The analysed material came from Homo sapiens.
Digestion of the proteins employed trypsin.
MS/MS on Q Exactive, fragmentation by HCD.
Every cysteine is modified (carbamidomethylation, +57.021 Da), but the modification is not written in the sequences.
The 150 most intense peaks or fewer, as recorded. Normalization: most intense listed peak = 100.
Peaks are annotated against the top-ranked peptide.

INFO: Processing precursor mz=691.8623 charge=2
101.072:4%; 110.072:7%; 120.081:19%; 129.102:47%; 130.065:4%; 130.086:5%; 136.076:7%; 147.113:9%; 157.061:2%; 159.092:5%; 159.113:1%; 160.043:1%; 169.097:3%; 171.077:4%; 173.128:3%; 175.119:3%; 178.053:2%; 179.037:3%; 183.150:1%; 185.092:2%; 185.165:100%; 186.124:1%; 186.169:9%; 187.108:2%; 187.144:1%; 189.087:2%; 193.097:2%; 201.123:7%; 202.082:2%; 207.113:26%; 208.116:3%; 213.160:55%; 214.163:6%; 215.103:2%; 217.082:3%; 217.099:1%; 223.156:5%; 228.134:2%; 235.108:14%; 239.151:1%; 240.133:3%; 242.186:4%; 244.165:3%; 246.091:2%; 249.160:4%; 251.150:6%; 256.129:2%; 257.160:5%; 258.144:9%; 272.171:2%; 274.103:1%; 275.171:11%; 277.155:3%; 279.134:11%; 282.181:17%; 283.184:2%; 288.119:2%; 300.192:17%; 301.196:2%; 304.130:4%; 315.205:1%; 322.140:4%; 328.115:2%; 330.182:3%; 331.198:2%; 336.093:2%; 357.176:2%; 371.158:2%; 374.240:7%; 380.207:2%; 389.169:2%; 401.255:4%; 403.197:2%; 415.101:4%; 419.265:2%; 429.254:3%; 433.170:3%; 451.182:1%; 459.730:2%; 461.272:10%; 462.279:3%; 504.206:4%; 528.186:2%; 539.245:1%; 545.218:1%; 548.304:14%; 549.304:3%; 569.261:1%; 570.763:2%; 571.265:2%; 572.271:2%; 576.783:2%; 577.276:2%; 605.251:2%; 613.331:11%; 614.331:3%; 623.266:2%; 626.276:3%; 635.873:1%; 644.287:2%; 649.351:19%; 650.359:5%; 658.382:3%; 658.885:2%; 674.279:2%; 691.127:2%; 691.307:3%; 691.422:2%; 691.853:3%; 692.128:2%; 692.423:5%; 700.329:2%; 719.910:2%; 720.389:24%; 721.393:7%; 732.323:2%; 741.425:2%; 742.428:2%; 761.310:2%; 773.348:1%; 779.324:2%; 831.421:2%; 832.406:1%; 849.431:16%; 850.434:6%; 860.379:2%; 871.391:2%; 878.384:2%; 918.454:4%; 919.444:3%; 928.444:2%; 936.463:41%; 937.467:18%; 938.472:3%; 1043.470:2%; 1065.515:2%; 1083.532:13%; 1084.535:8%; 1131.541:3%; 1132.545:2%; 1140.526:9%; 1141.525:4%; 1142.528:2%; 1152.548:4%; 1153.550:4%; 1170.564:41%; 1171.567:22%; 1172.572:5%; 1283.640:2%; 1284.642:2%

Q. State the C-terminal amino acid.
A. It is lysine (K).

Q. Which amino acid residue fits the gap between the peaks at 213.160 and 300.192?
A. Difference 87.032, in line with serine (S) (residue mass 87.032).

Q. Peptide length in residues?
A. The peptide has 13 residues.

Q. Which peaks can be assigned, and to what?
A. 147.113 = y1, 275.171 = y2, 374.240 = y3, 461.272 = y4, 548.304 = y5, 649.351 = y6, 720.389 = y7, 849.431 = y8, 936.463 = y9, 1083.532 = y10, 1170.564 = y11, 1283.640 = y12, 213.160 = b2, 300.192 = b3, 129.102 = y1-H2O, 130.086 = y1-NH3, 257.160 = y2-H2O, 258.144 = y2-NH3, 831.421 = y8-H2O, 832.406 = y8-NH3, 918.454 = y9-H2O, 919.444 = y9-NH3, 459.730 = y9-H2O²⁺, 1065.515 = y10-H2O, 1152.548 = y11-H2O, 576.783 = y11-H2O²⁺, 577.276 = y11-NH3²⁺, 282.181 = b3-H2O, 429.254 = b4-H2O, 185.165 = a2, 159.113 = internal-SV-CO, 169.097 = internal-SV-H2O, 171.077 = internal-TS-H2O, 173.128 = internal-LS-CO, 187.108 = internal-SV, 189.087 = internal-TS, 201.123 = internal-LS, 207.113 = internal-SF-CO, 217.082 = internal-SE, 217.099 = internal-SF-H2O, 228.134 = internal-VQ, 235.108 = internal-SF, 288.119 = internal-SEA, 304.130 = internal-SFS-H2O, 322.140 = internal-SFS, 389.169 = internal-SEAT, 451.182 = internal-SFSE, 101.072 = immonium Q, 120.081 = immonium F, 186.169 = a2 M+1, 208.116 = internal-SF-CO M+1, 214.163 = b2 M+1, 283.184 = b3-H2O M+1, 301.196 = b3 M+1, 462.279 = y4 M+1, 549.304 = y5 M+1, 650.359 = y6 M+1, 721.393 = y7 M+1, 850.434 = y8 M+1, 937.467 = y9 M+1, 938.472 = y9 M+2, 1084.535 = y10 M+1, 1153.550 = y11-H2O M+1, 1171.567 = y11 M+1, 1172.572 = y11 M+2, 1284.642 = y12 M+1

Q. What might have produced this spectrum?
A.
1) VLSFSEATSSVQK (confidence 99%)

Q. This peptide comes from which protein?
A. Multifunctional protein CAD (CAD, P27708), residues 1991 to 2003.

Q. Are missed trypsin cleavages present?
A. The peptide contains none.

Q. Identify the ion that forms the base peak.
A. The peak at m/z 185.165 is a2: the first 2 residues (VL), charge 1+, minus CO.